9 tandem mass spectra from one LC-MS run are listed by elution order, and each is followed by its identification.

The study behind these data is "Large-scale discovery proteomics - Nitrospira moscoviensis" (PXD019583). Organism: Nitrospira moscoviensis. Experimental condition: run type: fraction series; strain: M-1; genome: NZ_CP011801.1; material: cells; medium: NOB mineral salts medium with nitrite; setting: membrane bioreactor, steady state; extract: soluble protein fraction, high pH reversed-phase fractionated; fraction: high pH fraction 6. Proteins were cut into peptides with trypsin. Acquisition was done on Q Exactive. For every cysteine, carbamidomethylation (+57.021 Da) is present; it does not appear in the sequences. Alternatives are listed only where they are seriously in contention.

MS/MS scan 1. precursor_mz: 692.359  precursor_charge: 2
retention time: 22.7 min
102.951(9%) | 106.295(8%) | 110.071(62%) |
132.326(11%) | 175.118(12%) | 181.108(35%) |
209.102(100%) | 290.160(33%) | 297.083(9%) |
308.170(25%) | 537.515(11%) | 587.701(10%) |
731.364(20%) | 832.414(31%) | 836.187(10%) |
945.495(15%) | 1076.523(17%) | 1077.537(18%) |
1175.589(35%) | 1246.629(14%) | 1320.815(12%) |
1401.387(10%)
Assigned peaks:
m/z 175.118: y1 +R
m/z 731.364: y7
m/z 832.414: y8 +T
m/z 945.495: y9 +L
m/z 1076.523: y10 +M
m/z 1246.629: y12 +AV
m/z 209.102: b2 +HA
m/z 308.170: b3 +V
m/z 290.160: b3-H2O
m/z 181.108: a2
m/z 110.071: imm. H
Candidates, best first:
  HAVMLTAAASQQR, 0.90
Modified residues: none
Backbone bonds with an ion: 7 of 12
Residues whose order the peaks leave open: A7-Q12

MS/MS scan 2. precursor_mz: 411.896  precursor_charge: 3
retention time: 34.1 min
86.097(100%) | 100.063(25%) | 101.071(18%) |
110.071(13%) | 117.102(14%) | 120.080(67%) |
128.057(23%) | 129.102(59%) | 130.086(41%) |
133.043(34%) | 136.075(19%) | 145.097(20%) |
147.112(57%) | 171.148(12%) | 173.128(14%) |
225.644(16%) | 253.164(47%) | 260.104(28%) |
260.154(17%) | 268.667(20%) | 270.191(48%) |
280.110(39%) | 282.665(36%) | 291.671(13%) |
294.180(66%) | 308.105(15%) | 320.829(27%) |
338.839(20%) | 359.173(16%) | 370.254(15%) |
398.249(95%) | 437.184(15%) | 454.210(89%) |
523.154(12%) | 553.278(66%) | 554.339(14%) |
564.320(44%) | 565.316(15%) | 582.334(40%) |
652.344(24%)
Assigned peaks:
m/z 147.112: y1 +K
m/z 294.180: y2 +F
m/z 454.210: y3 +C
m/z 553.278: y4 +V
m/z 652.344: y5 +V
m/z 270.191: b2 +LR
m/z 398.249: b3 +Q
m/z 582.334: b5 +PS
m/z 291.671: b5(2+)
m/z 129.102: y1-H2O
m/z 130.086: y1-NH3
m/z 437.184: y3-NH3
m/z 253.164: b2-NH3
m/z 564.320: b5-H2O
m/z 282.665: b5-H2O(2+)
m/z 370.254: a3
m/z 554.339: a5
m/z 260.104: VC internal
m/z 280.110: CF-CO internal
m/z 308.105: CF internal
m/z 359.173: VVC internal
m/z 86.097: imm. L/I
m/z 101.071: imm. Q
m/z 120.080: imm. F
m/z 133.043: imm. C(cam)
Candidates, best first:
  LRQPSVVCFK, 0.99
Modified residues: only the fixed ones
Backbone bonds with an ion: 7 of 9
Residues whose order the peaks leave open: L1-R2, P4-S5

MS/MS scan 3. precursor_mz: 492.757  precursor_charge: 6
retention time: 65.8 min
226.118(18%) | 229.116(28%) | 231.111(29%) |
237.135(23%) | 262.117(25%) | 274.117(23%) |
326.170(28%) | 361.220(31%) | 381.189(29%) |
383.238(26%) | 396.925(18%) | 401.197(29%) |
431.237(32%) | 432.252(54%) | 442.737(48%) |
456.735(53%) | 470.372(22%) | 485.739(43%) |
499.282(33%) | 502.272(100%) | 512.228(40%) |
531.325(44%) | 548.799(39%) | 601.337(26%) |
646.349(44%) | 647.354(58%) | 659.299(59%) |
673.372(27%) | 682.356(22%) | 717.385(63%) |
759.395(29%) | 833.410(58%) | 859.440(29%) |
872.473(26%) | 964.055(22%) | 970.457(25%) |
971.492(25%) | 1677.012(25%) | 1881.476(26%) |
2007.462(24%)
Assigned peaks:
m/z 383.238: y3 +HVK
m/z 647.354: y5 +TY
m/z 833.410: y7 +GE
m/z 970.457: y8 +H
m/z 485.739: y8(2+)
m/z 226.118: b3 +GPA
m/z 456.735: b9(2+)
m/z 548.799: b11(2+) +LA
m/z 326.170: PVE internal
Candidates, best first:
  GPAVAHELHLAPVEFNVTVHGETYHVK, 0.90
Modified residues: none
Backbone bonds with an ion: 7 of 26
Residues whose order the peaks leave open: G1-A3, V4-H9, L10-A11, P12-V19, G21-E22, T23-Y24, H25-K27

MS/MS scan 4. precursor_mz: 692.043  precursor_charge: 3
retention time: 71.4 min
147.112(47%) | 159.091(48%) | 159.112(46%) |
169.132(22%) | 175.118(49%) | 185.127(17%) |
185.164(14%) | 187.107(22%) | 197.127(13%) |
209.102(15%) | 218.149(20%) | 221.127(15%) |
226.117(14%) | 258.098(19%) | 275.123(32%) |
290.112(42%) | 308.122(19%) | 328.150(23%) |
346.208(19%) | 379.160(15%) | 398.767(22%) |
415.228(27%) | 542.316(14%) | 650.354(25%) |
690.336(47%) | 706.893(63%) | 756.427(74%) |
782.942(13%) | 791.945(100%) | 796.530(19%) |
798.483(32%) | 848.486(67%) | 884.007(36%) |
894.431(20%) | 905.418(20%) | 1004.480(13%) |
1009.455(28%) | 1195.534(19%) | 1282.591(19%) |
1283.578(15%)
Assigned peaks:
m/z 175.118: y1 +R
m/z 798.483: y8
m/z 542.316: y10(2+) +RE
m/z 650.354: y12(2+) +SE
m/z 706.893: y13(2+) +I
m/z 756.427: y14(2+) +V
m/z 791.945: y15(2+) +A
m/z 848.486: y16(2+) +L
m/z 884.007: y17(2+) +A
m/z 308.122: b3 +GSY
m/z 379.160: b4 +A
m/z 782.942: y15-H2O(2+)
m/z 290.112: b3-H2O
m/z 185.127: AL internal
Candidates, best first:
  GSYALAVISEREPGTLIAAR, 0.90
Modified residues: none
Backbone bonds with an ion: 9 of 19
Residues whose order the peaks leave open: G1-Y3, S9-E10, R11-E12, P13-A19

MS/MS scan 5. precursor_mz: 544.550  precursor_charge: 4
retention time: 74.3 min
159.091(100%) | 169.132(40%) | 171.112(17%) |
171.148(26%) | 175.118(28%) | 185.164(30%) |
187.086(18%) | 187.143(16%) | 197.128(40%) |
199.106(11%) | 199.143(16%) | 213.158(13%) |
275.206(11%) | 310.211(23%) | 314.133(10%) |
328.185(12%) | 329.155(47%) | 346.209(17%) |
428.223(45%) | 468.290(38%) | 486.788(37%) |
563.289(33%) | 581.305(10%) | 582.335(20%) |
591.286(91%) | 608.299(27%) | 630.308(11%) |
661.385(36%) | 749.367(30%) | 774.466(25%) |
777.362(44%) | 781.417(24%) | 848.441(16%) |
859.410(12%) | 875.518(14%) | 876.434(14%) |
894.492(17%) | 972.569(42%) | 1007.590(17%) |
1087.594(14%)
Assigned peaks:
m/z 275.206: y2 +KK
m/z 661.385: y6
m/z 774.466: y7 +I
m/z 875.518: y8 +T
m/z 972.569: y9 +P
m/z 486.788: y9(2+)
m/z 1087.594: y10 +D
m/z 329.155: b3 +RGD
m/z 428.223: b4 +V
m/z 591.286: b5 +Y
m/z 777.362: b6 +W
m/z 876.434: b7 +V
m/z 859.410: b7-NH3
m/z 563.289: a5
m/z 749.367: a6
m/z 848.441: a7
m/z 171.112: IG internal
m/z 171.148: VV-CO internal
m/z 185.164: VL-CO internal
m/z 199.106: PT internal
m/z 199.143: VV internal
m/z 213.158: VL internal
m/z 314.133: DPT internal
m/z 328.185: VLD internal
m/z 159.091: imm. W
Candidates, best first:
  RGDVYWVVLDPTIGSEIKK, 0.99
Modified residues: none
Backbone bonds with an ion: 11 of 18
Residues whose order the peaks leave open: R1-D3, V8-L9, G14-I17

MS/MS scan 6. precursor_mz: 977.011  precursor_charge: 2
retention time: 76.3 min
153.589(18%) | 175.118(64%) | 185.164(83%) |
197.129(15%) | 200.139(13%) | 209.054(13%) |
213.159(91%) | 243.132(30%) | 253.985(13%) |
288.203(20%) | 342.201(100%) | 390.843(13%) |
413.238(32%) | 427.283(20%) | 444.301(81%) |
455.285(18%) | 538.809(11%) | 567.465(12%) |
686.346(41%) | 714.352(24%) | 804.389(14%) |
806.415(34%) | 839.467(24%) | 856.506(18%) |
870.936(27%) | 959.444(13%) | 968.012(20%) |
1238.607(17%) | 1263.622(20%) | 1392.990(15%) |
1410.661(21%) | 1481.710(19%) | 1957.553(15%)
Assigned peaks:
m/z 175.118: y1 +R
m/z 444.301: y3 +LR
m/z 714.352: y11(2+)
m/z 806.415: y13(2+) +IA
m/z 870.936: y14(2+) +E
m/z 213.159: b2 +VI
m/z 342.201: b3 +E
m/z 455.285: b4 +I
m/z 839.467: y7-NH3
m/z 1481.710: y12-NH3
m/z 185.164: a2
m/z 968.012: prec-H2O(2+)
m/z 197.129: PV internal
m/z 243.132: IE internal
Candidates, best first:
  VIEIAFTCYPVTDLRR, 0.90
Modified residues: only the fixed ones
Backbone bonds with an ion: 6 of 15
Residues whose order the peaks leave open: V1-I2, F6-D13, L14-R15

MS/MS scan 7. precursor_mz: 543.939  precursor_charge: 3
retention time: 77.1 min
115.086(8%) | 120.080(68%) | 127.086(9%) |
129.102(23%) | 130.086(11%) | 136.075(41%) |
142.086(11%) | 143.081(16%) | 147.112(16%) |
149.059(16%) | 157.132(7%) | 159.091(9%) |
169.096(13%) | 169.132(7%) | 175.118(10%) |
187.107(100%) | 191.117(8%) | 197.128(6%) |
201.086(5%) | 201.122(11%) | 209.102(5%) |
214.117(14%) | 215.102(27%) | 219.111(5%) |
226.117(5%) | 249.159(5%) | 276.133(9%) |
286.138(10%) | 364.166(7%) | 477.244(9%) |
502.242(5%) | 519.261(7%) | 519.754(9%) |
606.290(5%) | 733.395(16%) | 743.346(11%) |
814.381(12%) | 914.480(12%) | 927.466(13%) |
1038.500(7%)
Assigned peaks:
m/z 147.112: y1 +K
m/z 364.166: y3 +GC
m/z 477.244: y4 +L
m/z 606.290: y5 +E
m/z 743.346: y6 +H
m/z 814.381: y7 +A
m/z 927.466: y8 +L
m/z 215.102: b2 +DV
m/z 286.138: b3 +A
m/z 129.102: y1-H2O
m/z 130.086: y1-NH3
m/z 1038.500: y9-NH3
m/z 519.261: y9-H2O(2+)
m/z 519.754: y9-NH3(2+)
m/z 187.107: a2
m/z 115.086: AA-CO internal
m/z 143.081: AA internal
m/z 191.117: AF-CO internal
m/z 209.102: AH internal
m/z 214.117: AAA internal
m/z 219.111: AF internal
m/z 276.133: FQ internal
m/z 120.080: imm. F
Candidates, best first:
  DVAAAFQLAHELGCK, 0.99
Modified residues: only the fixed ones
Backbone bonds with an ion: 9 of 14
Residues whose order the peaks leave open: D1-V2, A4-Q7, G13-C14

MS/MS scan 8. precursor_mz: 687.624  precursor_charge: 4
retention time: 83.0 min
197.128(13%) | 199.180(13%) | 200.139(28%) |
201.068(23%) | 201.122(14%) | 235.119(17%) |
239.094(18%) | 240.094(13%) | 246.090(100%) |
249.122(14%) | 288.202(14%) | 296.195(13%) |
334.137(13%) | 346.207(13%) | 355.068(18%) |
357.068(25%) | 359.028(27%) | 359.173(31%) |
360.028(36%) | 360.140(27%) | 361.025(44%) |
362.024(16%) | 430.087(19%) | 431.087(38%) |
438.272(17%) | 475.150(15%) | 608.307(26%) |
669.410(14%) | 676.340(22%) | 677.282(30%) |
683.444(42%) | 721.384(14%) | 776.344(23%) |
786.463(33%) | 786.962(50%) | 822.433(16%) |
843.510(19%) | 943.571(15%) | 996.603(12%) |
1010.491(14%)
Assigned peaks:
m/z 683.444: y7
m/z 996.603: y10 +NAK
m/z 669.410: y13(2+) +DLI
m/z 786.463: y15(2+) +PH
m/z 246.090: b2 +MN
m/z 359.173: b3 +L
m/z 296.195: PVV internal
m/z 438.272: PVVAA internal
m/z 786.962: y15(2+) M+1
Candidates, best first:
  MNLLDM[Oxidation]ETVLPHDLINAKPVVAAVK, 0.90
Modified residues: oxidation on M6
Backbone bonds with an ion: 6 of 24
Residues whose order the peaks leave open: M1-N2, L4-L10, P11-H12, D13-I15, N16-K18, P19-K25

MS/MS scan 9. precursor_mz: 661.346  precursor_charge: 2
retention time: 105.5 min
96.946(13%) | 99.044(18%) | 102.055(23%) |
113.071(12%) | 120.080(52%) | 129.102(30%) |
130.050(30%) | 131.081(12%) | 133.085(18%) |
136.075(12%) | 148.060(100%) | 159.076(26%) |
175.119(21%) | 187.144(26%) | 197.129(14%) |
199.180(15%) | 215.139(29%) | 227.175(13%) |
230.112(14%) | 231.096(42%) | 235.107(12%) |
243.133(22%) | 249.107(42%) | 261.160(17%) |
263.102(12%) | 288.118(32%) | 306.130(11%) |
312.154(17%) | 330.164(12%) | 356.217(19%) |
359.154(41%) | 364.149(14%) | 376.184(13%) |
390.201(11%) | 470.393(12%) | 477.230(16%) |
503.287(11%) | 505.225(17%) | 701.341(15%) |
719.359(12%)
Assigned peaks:
m/z 148.060: y1 +E
m/z 249.107: y2 +T
m/z 306.130: y3 +G
m/z 215.139: b2 +LT
m/z 330.164: b3 +D
m/z 477.230: b4 +F
m/z 719.359: b6 +LE
m/z 130.050: y1-H2O
m/z 231.096: y2-H2O
m/z 288.118: y3-H2O
m/z 359.154: y4-H2O
m/z 197.129: b2-H2O
m/z 312.154: b3-H2O
m/z 701.341: b6-H2O
m/z 187.144: a2
m/z 131.081: GT-CO internal
m/z 159.076: GT internal
m/z 199.180: LL-CO internal
m/z 227.175: LL internal
m/z 230.112: AGT internal
m/z 235.107: DF-CO internal
m/z 243.133: LE internal
m/z 261.160: FL internal
m/z 263.102: DF internal
m/z 356.217: LEL internal
m/z 364.149: TDF internal
m/z 376.184: DFL internal
m/z 390.201: FLE internal
m/z 503.287: FLEL internal
m/z 505.225: DFLE internal
m/z 102.055: imm. E
m/z 120.080: imm. F
Candidates, best first:
  LTDFLELLAGTE, 0.99
Modified residues: none
Backbone bonds with an ion: 7 of 11
Residues whose order the peaks leave open: L1-T2, L5-E6, L7-A9